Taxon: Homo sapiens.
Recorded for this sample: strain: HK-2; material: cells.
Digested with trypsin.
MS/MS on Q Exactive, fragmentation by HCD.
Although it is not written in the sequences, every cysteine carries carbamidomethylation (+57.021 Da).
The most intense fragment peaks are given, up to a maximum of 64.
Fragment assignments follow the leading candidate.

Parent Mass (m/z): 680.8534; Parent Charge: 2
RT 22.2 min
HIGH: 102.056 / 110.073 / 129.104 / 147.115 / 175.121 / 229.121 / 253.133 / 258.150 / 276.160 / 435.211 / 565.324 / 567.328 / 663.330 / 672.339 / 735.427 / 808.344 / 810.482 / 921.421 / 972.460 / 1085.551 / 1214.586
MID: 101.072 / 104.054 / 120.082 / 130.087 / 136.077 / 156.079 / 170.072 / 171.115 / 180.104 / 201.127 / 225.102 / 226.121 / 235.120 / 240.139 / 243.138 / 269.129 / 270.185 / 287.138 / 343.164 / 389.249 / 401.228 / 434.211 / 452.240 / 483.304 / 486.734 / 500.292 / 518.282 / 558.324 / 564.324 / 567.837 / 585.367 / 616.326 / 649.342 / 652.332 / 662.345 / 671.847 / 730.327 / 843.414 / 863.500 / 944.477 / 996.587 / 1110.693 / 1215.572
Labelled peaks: 147.115 (y1 +K); 276.160 (y2 +E); 389.249 (y3 +L); 518.282 (y4 +E); 730.327 (b6); 843.414 (b7 +L); 972.460 (b8 +E); 486.734 (b8^2); 1085.551 (b9 +L); 1214.586 (b10 +E); 129.104 (y1-H2O); 130.087 (y1-NH3); 258.150 (y2-H2O); 671.847 (prec-H2O^2); 672.339 (prec-NH3^2); 102.056 (imm(E)); 104.054 (imm(M))
Putative peptide: RPSEEMLELEK
Match confidence: confident, 99%
Modifications: none
Theoretical neutral mass: 1359.6704 Da
Mass error: +16.0 ppm
Share of listed intensity explained: 35%
Cleavages seen: 5 of 10
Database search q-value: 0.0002
Source protein: PALM2-AKAP2 fusion protein (PALM2AKAP2, Q9Y2D5)
Neutral mass: 1359.692 Da
Order taken from the database: R1-M6